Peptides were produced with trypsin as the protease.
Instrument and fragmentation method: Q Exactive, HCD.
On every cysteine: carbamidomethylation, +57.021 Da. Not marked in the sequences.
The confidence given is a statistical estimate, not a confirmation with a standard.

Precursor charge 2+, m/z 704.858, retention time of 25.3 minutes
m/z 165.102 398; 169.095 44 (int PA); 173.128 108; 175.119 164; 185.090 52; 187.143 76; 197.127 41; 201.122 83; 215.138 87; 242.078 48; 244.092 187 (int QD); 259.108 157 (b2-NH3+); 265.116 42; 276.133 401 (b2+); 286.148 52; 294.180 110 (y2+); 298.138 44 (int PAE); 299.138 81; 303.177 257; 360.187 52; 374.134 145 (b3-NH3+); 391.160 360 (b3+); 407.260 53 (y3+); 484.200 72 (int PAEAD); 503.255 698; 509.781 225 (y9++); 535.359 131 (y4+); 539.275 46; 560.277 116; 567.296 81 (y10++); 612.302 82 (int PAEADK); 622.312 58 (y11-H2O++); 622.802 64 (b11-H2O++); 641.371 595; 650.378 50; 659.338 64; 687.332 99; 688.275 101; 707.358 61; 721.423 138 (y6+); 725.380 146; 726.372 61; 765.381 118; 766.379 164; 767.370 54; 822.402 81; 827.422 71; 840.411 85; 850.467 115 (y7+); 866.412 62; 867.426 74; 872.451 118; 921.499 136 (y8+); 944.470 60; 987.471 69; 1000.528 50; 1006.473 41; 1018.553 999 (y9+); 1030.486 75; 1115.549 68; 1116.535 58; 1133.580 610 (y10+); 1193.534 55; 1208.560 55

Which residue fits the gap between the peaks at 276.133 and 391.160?
Gap of 115.027 observed, consistent with residue mass 115.027 for aspartate (D).

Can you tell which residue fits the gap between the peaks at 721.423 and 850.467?
The spacing of 129.044 matches glutamate (E), whose residue mass is 129.043.

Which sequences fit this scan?
FQDPAEADKLFK - very high

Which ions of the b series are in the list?
b2 and b3.

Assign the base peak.
The ion at m/z 1018.553 is y9+, corresponding to the last 9 residues (PAEADKLFK), charge 1+.

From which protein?
VAMP-like protein YKT61 (LOC104218412, A0A1U7VGJ5, Nicotiana sylvestris), residues 131 to 142; the same sequence is also encoded elsewhere (other genes: 4).